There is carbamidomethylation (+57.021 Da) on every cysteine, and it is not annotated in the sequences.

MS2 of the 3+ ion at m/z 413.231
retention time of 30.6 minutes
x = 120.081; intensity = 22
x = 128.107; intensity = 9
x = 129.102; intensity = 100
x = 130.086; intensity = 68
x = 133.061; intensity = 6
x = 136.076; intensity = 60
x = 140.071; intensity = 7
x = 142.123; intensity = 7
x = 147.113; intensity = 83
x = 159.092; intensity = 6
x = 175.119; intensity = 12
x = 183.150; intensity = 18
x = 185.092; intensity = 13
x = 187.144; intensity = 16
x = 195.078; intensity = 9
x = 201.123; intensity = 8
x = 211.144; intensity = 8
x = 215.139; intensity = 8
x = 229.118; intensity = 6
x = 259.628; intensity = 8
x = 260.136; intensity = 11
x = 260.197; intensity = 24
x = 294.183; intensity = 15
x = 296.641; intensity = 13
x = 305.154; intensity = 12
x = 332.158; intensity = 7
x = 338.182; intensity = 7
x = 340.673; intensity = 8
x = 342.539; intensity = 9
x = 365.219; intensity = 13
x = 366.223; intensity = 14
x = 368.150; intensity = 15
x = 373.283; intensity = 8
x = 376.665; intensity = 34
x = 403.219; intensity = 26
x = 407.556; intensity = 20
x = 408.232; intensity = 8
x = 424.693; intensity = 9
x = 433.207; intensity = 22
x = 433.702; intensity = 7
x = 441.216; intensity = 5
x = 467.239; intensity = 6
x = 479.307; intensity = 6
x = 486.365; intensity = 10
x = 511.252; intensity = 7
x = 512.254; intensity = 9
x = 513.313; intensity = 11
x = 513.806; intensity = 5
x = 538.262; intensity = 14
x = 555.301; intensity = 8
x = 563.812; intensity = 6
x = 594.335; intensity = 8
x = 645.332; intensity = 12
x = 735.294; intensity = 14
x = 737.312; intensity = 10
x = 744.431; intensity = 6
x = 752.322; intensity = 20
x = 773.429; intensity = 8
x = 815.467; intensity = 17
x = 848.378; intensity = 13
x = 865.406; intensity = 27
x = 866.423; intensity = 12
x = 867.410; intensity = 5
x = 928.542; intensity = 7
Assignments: 129.102 [y_1-H2O+] | 130.086 [y_1-NH3+] | 136.076 [Y immonium] | 147.113 [y_1+] | 187.144 [y_3++] | 260.197 [y_2+] | 373.283 [y_3+] | 407.556 [parent-NH3+++] | 424.693 [b_8-NH3++] | 433.207 [b_8++] | 555.301 [y_10++] | 848.378 [b_8-NH3+] | 865.406 [b_8+]
First choice: KDSSLNYGILK
Certainty: confident
Modifications: none
Formula: C55H92N14O18
Monoisotopic mass: 1236.6714 Da
Backbone bonds with an ion: 4 of 10
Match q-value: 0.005
Protein match: Complement component c3-1 (C3, F8R8R0)
Taxon: Dicentrarchus labrax
Neutral mass: 1236.671 Da

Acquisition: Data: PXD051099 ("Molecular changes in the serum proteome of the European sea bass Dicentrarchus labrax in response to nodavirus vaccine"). Organism: Dicentrarchus labrax. Experimental condition: material: blood serum. Enzymatic digestion was performed using trypsin. Instrument | Orbitrap Exploris 480.